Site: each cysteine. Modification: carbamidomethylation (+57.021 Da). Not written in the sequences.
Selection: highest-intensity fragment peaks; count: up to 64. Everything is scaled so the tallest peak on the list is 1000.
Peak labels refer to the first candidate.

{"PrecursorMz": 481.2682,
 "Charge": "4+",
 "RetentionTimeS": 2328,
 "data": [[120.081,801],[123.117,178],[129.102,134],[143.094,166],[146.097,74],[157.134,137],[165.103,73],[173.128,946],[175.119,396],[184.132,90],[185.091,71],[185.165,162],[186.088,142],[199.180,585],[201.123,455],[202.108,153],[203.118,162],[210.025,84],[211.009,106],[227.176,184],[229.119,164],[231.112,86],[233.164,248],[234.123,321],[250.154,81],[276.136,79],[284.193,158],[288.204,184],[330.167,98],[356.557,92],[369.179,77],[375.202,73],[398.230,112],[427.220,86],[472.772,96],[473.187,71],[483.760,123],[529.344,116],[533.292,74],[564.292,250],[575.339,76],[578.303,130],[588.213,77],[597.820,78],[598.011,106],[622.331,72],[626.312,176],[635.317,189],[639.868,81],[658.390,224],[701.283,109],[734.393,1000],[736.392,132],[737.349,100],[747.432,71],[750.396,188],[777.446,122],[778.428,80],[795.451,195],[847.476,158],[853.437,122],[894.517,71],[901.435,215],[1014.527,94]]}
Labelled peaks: {"175.119": "y1 +R", "529.344": "y5", "658.390": "y6 +E", "795.451": "y7 +H", "398.230": "y7++", "894.517": "y8 +V", "575.339": "y11++ +AAL", "639.868": "y12++ +E", "747.432": "y14++ +SK", "847.476": "y16++ +SL", "777.446": "y7-H2O", "778.428": "y7-NH3"}
Sequence: MPSLSKEAALVHEALVAR, 90%
Molecular formula: C84H144N24O25S | Calculated monoisotopic mass: 1921.0455 Da | Precursor mass error: -0.9 ppm | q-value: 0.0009 | Protein match: GTP cyclohydrolase 1 (folE, P0A6T7) | Precursor neutral mass: 1921.044 Da

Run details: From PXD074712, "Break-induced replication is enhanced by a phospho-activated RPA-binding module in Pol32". Species listed for the study: Escherichia coli and Saccharomyces cerevisiae. Sample conditions: material: recombinant Trx-Pol32 RBM (aa 248-264) fusion protein expressed in E. coli; treatment: in vitro kinase reaction with TAP-tagged Cdc7. Digestion: trypsin. Peptides were fragmented with HCD and the spectra were recorded on Orbitrap Exploris 480.